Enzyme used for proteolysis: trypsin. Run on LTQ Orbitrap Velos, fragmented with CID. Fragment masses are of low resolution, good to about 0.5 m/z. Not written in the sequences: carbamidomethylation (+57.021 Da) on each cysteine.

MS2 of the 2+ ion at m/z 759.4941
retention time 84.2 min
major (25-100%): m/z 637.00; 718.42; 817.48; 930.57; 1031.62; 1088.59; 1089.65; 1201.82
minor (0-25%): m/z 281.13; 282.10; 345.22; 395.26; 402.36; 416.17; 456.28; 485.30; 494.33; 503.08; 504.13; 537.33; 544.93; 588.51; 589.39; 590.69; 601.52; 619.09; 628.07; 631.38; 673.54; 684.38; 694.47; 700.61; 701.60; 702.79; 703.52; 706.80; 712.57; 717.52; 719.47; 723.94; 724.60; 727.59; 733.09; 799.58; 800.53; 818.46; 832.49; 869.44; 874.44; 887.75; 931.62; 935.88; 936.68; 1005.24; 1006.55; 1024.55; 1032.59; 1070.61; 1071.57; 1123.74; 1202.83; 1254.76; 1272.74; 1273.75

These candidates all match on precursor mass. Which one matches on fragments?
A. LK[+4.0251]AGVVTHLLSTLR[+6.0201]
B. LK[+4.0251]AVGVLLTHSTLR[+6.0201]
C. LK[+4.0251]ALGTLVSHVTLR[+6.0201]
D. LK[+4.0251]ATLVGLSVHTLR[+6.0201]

Select C (LK[+4.0251]ALGTLVSHVTLR[+6.0201]). b and y ions with a match: 8 for A, 9 for B, 20 for C and 13 for D.

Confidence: confident, 99%
Peak identities: y3 395.26, a4 402.36, y4 494.33, y10(2+) 544.93, b6 588.51, y11(2+) 601.52, y12-H2O(2+) 628.07, y5 631.38, y12(2+) 637.00, a7 673.54, b7-NH3 684.38, b7 701.60, y6 718.42, y6 13C 719.47, y7-H2O 799.58, b8 800.53, y7 817.48, y7 13C 818.46, y8 930.57, y8 13C 931.62, b10-H2O 1006.55, b10 1024.55, y9 1031.62, y9 13C 1032.59, y10-H2O 1070.61, y10 1088.59, y10 13C 1089.65, b11 1123.74, y11 1201.82, y11 13C 1202.83, y12-H2O 1254.76, y12 1272.74, y12 13C 1273.75